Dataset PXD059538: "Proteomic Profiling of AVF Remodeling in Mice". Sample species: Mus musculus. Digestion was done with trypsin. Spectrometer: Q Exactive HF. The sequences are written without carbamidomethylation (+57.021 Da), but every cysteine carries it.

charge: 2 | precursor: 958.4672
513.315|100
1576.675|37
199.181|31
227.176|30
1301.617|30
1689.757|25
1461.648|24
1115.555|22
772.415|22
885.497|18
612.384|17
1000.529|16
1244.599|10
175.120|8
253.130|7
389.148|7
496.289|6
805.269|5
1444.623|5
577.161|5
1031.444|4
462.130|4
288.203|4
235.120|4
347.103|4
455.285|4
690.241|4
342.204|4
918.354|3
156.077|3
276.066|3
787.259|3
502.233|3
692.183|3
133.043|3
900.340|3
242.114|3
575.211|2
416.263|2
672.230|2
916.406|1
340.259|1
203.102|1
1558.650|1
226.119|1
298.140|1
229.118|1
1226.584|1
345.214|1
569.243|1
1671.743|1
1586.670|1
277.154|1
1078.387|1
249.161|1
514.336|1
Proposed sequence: IILDCGEDDLCVPQLR - confident, 99%
Monoisotopic mass: 1914.9179 Da
Precursor neutral mass: 1914.920 Da
Order taken from the database: none
Peak identities: 133.043 (immonium C(cam)); 175.120 (y1); 199.181 (a2); 226.119 (int. PQ); 227.176 (b2); 229.118 (int. LD); 276.066 (int. DC); 288.203 (y2); 340.259 (b3); 342.204 (int. ILD); 347.103 (int. CGE); 389.148 (int. LDC); 416.263 (y3); 455.285 (b4); 462.130 (int. DCGE); 496.289 (y4-17); 502.233 (int. ILDC); 513.315 (y4); 612.384 (y5); 772.415 (y6); 885.497 (y7); 916.406 (b8); 1000.529 (y8); 1031.444 (b9); 1115.555 (y9); 1226.584 (y10-18); 1244.599 (y10); 1301.617 (y11); 1444.623 (y12-17); 1461.648 (y12); 1558.650 (y13-18); 1576.675 (y13); 1671.743 (y14-18); 1689.757 (y14)